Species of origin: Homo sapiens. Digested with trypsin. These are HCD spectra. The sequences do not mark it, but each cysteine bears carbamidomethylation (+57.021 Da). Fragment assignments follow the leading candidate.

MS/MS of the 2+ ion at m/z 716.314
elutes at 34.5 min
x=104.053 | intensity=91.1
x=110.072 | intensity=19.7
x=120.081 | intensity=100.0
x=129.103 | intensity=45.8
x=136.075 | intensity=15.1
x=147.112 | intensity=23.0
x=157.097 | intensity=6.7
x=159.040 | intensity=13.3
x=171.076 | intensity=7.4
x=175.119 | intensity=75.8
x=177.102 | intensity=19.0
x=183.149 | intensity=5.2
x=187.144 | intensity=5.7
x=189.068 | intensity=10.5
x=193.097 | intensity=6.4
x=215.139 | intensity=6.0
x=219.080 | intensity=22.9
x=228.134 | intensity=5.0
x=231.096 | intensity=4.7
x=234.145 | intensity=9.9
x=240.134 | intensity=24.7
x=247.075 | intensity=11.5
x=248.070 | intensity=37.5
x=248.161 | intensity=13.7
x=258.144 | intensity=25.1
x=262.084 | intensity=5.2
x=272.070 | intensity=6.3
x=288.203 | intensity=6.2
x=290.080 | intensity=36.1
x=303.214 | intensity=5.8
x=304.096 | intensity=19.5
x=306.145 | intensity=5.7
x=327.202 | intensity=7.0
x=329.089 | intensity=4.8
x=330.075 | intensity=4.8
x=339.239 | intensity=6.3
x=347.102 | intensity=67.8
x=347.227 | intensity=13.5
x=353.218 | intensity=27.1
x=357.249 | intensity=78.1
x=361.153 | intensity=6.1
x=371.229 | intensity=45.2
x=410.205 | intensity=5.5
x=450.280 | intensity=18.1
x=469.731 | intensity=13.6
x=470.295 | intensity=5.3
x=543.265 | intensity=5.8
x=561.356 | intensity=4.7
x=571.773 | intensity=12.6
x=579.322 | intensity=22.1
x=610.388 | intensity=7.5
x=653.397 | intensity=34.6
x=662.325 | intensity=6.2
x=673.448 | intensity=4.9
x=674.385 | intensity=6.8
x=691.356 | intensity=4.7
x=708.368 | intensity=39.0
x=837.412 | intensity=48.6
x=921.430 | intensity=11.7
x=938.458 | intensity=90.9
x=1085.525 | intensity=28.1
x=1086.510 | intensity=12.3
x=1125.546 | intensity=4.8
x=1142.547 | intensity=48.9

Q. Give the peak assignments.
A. 175.119: y1 +R, 303.214: y2 +K, 450.280: y3 +F, 579.322: y4 +E, 708.368: y5 +E, 837.412: y6 +E, 938.458: y7 +T, 469.731: y7 2+, 1085.525: y8 +F, 543.265: y8 2+, 1142.547: y9 +G, 571.773: y9 2+, 159.040: b1 +(carb)-D, 290.080: b2 +M, 347.102: b3 +G, 410.205: y6-H2O 2+, 921.430: y7-NH3, 272.070: b2-H2O, 329.089: b3-H2O, 262.084: a2, 189.068: MG internal, 231.096: TE internal, 306.145: GFT internal, 104.053: imm(M), 120.081: imm(F)

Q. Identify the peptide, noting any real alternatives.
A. (carb)-DMGFTEEEFKR
Estimated confidence: high, 99%
Next best: none in contention

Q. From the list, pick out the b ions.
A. b1, b2 and b3.

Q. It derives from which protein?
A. Adenosine deaminase (ADA, P00813), residues 314 to 324.

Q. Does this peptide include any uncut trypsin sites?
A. No cut occurred after K10, so the count is 1.